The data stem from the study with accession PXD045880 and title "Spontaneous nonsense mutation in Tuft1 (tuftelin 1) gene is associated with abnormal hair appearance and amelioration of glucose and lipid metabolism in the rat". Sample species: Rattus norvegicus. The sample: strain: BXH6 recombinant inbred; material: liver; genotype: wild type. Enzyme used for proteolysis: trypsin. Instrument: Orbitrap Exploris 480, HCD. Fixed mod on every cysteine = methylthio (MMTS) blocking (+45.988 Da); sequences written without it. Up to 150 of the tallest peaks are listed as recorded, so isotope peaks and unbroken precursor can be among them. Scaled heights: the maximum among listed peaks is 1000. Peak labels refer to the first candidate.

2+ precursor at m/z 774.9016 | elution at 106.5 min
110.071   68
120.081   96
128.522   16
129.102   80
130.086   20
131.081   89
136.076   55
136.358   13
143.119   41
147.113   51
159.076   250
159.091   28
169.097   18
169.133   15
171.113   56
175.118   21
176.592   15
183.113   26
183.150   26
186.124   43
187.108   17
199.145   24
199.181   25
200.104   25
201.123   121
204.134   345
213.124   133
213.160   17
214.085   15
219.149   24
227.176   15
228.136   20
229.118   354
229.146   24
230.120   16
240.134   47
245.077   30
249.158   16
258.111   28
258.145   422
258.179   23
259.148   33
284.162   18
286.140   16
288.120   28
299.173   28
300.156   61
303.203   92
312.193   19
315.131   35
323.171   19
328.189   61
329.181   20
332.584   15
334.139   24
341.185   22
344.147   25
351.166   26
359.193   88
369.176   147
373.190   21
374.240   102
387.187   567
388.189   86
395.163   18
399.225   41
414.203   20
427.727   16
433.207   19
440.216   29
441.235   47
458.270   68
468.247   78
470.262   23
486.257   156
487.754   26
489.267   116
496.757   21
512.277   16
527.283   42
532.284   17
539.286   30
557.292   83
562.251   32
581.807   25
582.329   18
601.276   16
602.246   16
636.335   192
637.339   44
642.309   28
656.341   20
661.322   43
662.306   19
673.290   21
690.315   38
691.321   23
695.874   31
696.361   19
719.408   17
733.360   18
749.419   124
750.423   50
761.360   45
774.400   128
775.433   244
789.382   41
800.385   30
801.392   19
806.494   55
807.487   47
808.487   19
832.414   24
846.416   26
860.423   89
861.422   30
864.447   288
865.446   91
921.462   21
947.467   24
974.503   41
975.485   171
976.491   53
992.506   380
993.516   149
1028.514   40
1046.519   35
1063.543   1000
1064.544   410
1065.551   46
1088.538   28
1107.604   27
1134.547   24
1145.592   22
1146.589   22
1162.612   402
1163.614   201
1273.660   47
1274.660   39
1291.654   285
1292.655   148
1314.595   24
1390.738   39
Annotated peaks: 147.113 -> y1, 204.134 -> y2, 303.203 -> y3, 374.240 -> y4, 489.267 -> y5, 636.335 -> y6, 749.419 -> y7, 864.447 -> y8, 992.506 -> y9, 496.757 -> y9 2+, 1063.543 -> y10, 1162.612 -> y11, 581.807 -> y11 2+, 1291.654 -> y12, 159.076 -> b2, 258.145 -> b3, 387.187 -> b4, 486.257 -> b5, 557.292 -> b6, 800.385 -> b8, 129.102 -> y1-H2O, 130.086 -> y1-NH3, 186.124 -> y2-H2O, 187.108 -> y2-NH3, 974.503 -> y9-H2O, 975.485 -> y9-NH3, 487.754 -> y9-H2O 2+, 1046.519 -> y10-NH3, 1145.592 -> y11-NH3, 240.134 -> b3-H2O, 369.176 -> b4-H2O, 468.247 -> b5-H2O, 539.286 -> b6-H2O, 131.081 -> a2, 359.193 -> a4, 143.119 -> internal AV-CO, 171.113 -> internal AV, 200.104 -> internal AQ, 201.123 -> internal VE-CO, 228.136 -> internal AVG, 229.118 -> internal VE, 286.140 -> internal DAV, 299.173 -> internal VAQ, 300.156 -> internal AVE, 315.131 -> internal AQD, 328.189 -> internal VEV, 334.139 -> internal FDA, 399.225 -> internal AVEV, 433.207 -> internal FDAV, 120.081 -> immonium F, 230.120 -> internal VE isotope, 259.148 -> b3 isotope, 388.189 -> b4 isotope, 637.339 -> y6 isotope, 750.423 -> y7 isotope, 801.392 -> b8 isotope, 865.446 -> y8 isotope, 976.491 -> y9-NH3 isotope, 993.516 -> y9 isotope, 1064.544 -> y10 isotope, 1065.551 -> y10 2nd isotope, 1146.589 -> y11-NH3 isotope, 1163.614 -> y11 isotope, 1292.655 -> y12 isotope
ID: SAVEVAQDIFDAVGK
Estimated confidence: very high, 99%
Modifications: none; Chemical formula: C68H109N17O24; Precursor mass error: +3.6 ppm; Cleavages seen: 13 of 14; Protein: Dehydrogenase/reductase SDR family member 7B (Dhrs7b, Q5RJY4); Residues the ladder does not order: S1-A2